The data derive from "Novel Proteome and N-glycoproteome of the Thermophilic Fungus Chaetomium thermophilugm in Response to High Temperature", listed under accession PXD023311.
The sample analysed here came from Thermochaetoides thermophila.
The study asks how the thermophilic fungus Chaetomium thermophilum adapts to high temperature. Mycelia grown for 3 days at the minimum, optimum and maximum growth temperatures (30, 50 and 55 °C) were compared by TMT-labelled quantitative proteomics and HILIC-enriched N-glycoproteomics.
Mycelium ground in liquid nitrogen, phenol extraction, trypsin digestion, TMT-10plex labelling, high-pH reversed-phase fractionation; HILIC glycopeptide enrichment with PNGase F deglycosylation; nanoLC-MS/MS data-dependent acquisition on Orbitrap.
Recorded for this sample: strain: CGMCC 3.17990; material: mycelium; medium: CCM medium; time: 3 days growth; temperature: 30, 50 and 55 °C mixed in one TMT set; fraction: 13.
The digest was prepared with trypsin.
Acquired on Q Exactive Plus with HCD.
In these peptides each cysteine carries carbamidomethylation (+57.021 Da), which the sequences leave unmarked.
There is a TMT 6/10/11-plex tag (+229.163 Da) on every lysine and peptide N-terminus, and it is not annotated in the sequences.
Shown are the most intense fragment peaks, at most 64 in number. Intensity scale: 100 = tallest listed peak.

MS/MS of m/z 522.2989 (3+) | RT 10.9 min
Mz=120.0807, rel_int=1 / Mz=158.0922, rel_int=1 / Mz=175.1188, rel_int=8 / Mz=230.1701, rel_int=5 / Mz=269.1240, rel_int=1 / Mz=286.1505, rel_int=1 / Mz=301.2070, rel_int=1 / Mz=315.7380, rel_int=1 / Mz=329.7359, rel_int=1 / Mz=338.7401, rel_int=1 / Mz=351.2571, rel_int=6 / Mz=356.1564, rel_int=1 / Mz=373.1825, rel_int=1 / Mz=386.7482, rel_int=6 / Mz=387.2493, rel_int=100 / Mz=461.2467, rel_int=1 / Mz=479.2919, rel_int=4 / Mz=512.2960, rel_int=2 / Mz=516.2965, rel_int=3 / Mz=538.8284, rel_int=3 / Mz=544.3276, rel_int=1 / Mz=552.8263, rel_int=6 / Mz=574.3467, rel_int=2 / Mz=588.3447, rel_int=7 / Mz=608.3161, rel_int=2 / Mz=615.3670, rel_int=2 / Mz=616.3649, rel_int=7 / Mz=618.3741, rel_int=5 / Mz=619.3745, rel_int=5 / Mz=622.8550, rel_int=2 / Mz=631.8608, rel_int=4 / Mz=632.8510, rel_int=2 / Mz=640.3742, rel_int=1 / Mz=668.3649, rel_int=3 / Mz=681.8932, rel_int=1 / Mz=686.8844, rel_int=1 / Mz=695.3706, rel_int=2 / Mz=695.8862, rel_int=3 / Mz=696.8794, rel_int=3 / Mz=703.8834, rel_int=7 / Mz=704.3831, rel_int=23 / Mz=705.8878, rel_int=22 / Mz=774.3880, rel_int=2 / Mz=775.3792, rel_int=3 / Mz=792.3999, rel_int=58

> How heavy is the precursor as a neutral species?
The m/z less the proton mass (1.00728), all multiplied by 3, is 1563.875 Da.

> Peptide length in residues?
10 residues long.

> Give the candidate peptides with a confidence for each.
AKDPSFASQR (0.99)

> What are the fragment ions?
175.12 y1 +R; 461.25 y4 +ASQ; 608.32 y5 +F; 792.40 y7 +PS; 632.85 y9++ +KD; 301.21 b1 +A; 329.74 b2++ +K; 387.25 b3++ +D; 479.29 b5++ +PS; 552.83 b6++ +F; 588.34 b7++ +A; 631.86 b8++ +S; 695.89 b9++ +Q; 158.09 y1-NH3; 286.15 y2-NH3; 373.18 y3-NH3; 774.39 y7-H2O; 775.38 y7-NH3; 622.86 b8-H2O++; 686.88 b9-H2O++; 516.30 precursor-H2O+++; 120.08 immonium F; 230.17 intact tag

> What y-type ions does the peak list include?
y1, y4, y5, y7 and y9.

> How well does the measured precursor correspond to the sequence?
Computed m/z 522.2998, giving -1.7 ppm error.

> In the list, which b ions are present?
b1, b2, b3, b5, b6, b7, b8 and b9.